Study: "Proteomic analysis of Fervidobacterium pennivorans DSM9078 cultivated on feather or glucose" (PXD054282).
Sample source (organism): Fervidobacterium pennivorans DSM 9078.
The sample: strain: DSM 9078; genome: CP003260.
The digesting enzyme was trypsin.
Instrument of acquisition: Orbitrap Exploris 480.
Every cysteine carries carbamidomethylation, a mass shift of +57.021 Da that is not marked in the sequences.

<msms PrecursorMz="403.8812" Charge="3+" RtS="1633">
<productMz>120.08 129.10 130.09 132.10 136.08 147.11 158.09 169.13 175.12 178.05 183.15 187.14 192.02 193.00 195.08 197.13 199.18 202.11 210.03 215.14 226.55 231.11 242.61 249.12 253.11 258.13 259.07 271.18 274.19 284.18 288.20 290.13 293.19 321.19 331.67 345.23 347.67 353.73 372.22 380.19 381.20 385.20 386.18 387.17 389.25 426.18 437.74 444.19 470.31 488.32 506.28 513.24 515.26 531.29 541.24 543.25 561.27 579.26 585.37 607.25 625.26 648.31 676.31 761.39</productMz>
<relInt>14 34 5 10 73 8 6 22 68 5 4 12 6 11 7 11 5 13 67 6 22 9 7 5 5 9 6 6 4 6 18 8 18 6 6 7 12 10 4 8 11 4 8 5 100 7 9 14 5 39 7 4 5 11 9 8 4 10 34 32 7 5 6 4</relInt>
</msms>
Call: EM(ox)KGYPVTIR
Estimated probability: 0.99
Modifications: oxidation on M2; Chemical formula: C53H88N14O16S; Mass error: -0.5 ppm; Intensity explained: 55%; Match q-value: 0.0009; Organism: Fervidobacterium pennivorans; Measured neutral mass: 1208.622 Da
Peak annotations: 389.25 y3; 136.08 imm. Y; 175.12 y1; 488.32 y4; 585.37 y5; 607.25 b5-H2O; 169.13 int PV-CO; 288.20 y2; 293.19 y5^2; 444.19 b4-H2O; 187.14 int TI-CO; 197.13 int PV; 625.26 b5; 215.14 int TI; 158.09 y1-NH3; 259.07 b2-H2O; 284.18 y5-H2O^2; 271.18 y2-NH3; 387.17 b3-H2O; 470.31 y4-H2O; 372.22 y3-NH3; 561.27 b5-CH4SO